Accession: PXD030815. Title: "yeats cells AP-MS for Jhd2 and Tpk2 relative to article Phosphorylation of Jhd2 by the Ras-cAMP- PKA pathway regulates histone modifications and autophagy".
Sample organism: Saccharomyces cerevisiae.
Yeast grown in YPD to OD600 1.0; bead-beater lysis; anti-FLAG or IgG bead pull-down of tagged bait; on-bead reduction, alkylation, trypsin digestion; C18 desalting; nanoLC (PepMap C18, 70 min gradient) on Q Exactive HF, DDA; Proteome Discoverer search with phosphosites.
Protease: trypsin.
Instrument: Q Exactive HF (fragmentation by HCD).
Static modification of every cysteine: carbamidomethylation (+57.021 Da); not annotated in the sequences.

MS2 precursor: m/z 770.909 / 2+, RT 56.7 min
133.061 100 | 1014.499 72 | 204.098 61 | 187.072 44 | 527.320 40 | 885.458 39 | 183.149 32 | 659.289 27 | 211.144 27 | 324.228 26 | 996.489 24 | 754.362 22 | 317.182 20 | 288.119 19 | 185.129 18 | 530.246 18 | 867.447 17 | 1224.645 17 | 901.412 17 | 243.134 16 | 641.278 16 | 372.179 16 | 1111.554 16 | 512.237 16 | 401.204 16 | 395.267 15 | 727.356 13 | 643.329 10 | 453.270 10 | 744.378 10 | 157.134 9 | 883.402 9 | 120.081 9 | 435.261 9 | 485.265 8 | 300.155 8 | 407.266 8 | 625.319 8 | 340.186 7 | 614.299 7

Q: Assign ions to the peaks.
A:
y1 133.061
internal LA-CO 157.134
internal PI-CO 183.149
internal LA 185.129
y2-NH3 187.072
y2 204.098
internal PI 211.144
internal EL 243.134
b3 288.119
y3-NH3 300.155
y3 317.182
internal PIL 324.228
internal LEP 340.186
internal ELE 372.179
internal PILA 395.267
b4 401.204
internal LLEP 453.270
internal LEEL 485.265
b5-H2O 512.237
y5 527.320
b5 530.246
b6-H2O 641.278
b6 659.289
b7-H2O 754.362
b8-H2O 867.447
b8 885.458
b9-H2O 996.489
b9 1014.499
b10 1111.554
b11 1224.645

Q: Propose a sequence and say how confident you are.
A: TGELEELLEPILAN, very strong

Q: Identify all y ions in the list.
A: y1, y2, y3 and y5.

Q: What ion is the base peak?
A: m/z 133.061 is assigned as y1, that is, the last residue (N), charge 1+.